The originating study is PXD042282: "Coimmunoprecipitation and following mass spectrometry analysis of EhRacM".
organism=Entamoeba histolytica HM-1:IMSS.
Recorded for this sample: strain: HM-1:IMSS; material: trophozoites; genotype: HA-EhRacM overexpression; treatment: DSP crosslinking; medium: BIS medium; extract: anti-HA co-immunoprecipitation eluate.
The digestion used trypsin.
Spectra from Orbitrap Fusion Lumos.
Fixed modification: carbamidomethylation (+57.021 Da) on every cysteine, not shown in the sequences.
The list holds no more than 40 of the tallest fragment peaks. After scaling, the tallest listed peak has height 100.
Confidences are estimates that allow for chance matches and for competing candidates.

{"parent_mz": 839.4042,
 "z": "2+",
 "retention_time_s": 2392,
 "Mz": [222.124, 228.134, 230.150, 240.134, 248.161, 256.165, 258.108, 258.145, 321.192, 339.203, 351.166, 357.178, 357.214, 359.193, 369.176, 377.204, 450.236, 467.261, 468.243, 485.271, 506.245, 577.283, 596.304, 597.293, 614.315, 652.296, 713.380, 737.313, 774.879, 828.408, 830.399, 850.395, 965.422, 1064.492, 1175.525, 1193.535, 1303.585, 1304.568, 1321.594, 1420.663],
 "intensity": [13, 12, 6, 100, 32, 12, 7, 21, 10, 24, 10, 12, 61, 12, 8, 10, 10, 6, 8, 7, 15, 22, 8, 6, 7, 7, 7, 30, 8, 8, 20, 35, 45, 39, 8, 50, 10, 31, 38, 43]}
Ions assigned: 228.134 [int. VQ], 230.150 [a(2)], 240.134 [b(2)-H2O], 248.161 [y(2)], 258.108 [int. QE], 258.145 [b(2)], 339.203 [b(3)-H2O], 357.178 [int. VQE], 357.214 [b(3)], 359.193 [y(3)-H2O], 377.204 [y(3)], 467.261 [b(4)-H2O], 468.243 [b(4)-NH3], 485.271 [b(4)], 506.245 [y(4)], 577.283 [y(5)], 596.304 [b(5)-H2O], 597.293 [b(5)-NH3], 614.315 [b(5)], 652.296 [y(11)-H2O^2], 713.380 [b(6)], 737.313 [y(6)], 774.879 [y(13)^2], 828.408 [b(7)], 830.399 [precursor-H2O^2], 850.395 [y(7)], 965.422 [y(8)], 1064.492 [y(9)], 1175.525 [y(10)-H2O], 1193.535 [y(10)], 1303.585 [y(11)-H2O], 1304.568 [y(11)-NH3], 1321.594 [y(11)], 1420.663 [y(12)]
Candidates:
1. EKVQEVDLCAEETK (secure)
Chemical formula: C69H116N18O28S; Monoisotopic mass: 1676.7927 Da; Mass error: +0.7 ppm; Intensity explained: 92%; Backbone bonds with an ion: 12 of 13; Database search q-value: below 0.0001